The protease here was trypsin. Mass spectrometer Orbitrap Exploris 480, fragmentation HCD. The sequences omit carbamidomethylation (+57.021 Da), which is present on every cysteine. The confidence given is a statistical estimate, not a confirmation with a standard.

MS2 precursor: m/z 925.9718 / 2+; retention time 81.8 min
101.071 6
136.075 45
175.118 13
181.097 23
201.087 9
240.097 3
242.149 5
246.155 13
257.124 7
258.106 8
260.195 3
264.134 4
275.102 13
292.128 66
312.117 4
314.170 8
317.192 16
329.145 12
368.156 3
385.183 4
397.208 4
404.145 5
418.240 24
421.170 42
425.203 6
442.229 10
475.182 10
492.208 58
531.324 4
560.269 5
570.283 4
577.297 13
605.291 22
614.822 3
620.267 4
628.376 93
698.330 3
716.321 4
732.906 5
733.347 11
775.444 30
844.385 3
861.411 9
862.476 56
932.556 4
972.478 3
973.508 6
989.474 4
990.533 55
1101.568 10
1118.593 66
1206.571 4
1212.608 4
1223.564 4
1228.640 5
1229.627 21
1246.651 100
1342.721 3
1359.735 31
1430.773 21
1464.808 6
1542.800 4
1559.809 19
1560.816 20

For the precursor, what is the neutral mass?
From (m/z − 1.00728) × 2 we get 1849.929 Da.

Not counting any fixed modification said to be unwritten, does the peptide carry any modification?
None to report.

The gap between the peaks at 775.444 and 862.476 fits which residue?
Peak-to-peak difference 87.032; matches serine (S), residue mass 87.032.

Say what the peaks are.
175.118 -> y1 | 246.155 -> y2 | 317.192 -> y3 | 418.240 -> y4 | 531.324 -> y5 | 628.376 -> y6 | 775.444 -> y7 | 862.476 -> y8 | 990.533 -> y9 | 1118.593 -> y10 | 1246.651 -> y11 | 1359.735 -> y12 | 1430.773 -> y13 | 1559.809 -> y14 | 292.128 -> b2 | 421.170 -> b3 | 492.208 -> b4 | 605.291 -> b5 | 733.347 -> b6 | 861.411 -> b7 | 989.474 -> b8 | 1223.564 -> b10 | 973.508 -> y9-NH3 | 1101.568 -> y10-NH3 | 1228.640 -> y11-H2O | 1229.627 -> y11-NH3 | 614.822 -> y11-H2O++ | 1542.800 -> y14-NH3 | 275.102 -> b2-NH3 | 404.145 -> b3-NH3 | 475.182 -> b4-NH3 | 716.321 -> b6-NH3 | 844.385 -> b7-NH3 | 264.134 -> a2 | 577.297 -> a5 | 201.087 -> internal EA | 240.097 -> internal QE-H2O | 242.149 -> internal IQ | 257.124 -> internal QQ | 258.106 -> internal QE | 314.170 -> internal EAI | 329.145 -> internal QEA | 385.183 -> internal QQQ | 442.229 -> internal QEAI | 101.071 -> Imm-Q | 136.075 -> Imm-Y | 1560.816 -> y14 13C

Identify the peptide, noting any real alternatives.
YQEAIQQQSFPITAAR
Assignment confidence: 99%
Next best: none close

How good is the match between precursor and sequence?
-1.7 ppm, based on a calculated m/z of 925.9734.

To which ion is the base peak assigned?
The identity of the m/z 1246.651 peak is y11: the last 11 residues (QQQSFPITAAR), charge 1+.

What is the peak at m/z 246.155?
The m/z 246.155 peak is y2, meaning the last 2 residues (AR), charge 1+.

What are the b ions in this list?
b2, b3, b4, b5, b6, b7, b8 and b10.